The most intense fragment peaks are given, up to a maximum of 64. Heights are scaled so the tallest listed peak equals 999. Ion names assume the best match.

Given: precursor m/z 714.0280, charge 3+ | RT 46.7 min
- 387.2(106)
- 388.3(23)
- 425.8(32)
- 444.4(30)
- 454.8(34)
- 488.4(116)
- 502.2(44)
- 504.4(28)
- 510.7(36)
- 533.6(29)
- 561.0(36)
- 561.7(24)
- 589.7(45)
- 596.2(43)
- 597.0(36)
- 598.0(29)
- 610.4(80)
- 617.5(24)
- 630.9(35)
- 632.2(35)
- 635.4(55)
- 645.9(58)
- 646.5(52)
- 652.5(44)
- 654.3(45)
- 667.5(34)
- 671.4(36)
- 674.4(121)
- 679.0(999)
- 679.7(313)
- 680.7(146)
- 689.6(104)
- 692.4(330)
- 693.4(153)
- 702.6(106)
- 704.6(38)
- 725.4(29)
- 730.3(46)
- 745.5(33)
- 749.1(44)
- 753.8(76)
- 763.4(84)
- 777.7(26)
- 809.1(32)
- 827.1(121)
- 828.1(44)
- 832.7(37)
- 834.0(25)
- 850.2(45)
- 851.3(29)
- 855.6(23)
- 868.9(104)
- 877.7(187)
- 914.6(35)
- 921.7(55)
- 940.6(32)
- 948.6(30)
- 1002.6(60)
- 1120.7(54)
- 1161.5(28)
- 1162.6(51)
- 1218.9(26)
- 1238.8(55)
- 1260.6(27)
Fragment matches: 387.2 [y3]; 488.4 [y4]; 635.4 [y5]; 692.4 [y6]; 763.4 [y7]; 921.7 [y9]; 652.5 [y13++]; 1120.7 [b11]; 610.4 [b12++]; 645.9 [b13++]; 689.6 [b14++]; 827.1 [b17++]; 877.7 [b18++]; 674.4 [y6-H2O]; 868.9 [b18-H2O++ or b18-NH3++]; 388.3 [y3 13C]; 693.4 [y6 13C]
Sequence: LVDEHGADALVVASAGFTPDR (99%)
Mods: none
Formula: C93H146N26O32
Precursor mass error: +1.2 ppm
Matched intensity: 36%
Cleavages seen: 9 of 20
From protein: Leucine-binding protein domain-containing protein (ACA1_279470, L8H749)
Taxon: Acanthamoeba castellanii
Measured neutral mass: 2139.062 Da
Residues whose order the peaks leave open: L1-D8, A9-V11, P19-R21

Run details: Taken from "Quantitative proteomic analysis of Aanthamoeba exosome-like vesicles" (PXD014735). Material from Acanthamoeba castellanii was analysed. Recorded for this sample: strain: ATCC 30010; material: extracellular vesicles from culture supernatant; medium: PYG medium (proteose peptone yeast extract glucose); extract: exosome-like vesicle protein, trypsin digest, desalted. Proteolysis: trypsin. Data were collected with CID fragmentation on LTQ Orbitrap. The fragment scans are low resolution (about ±0.5 m/z).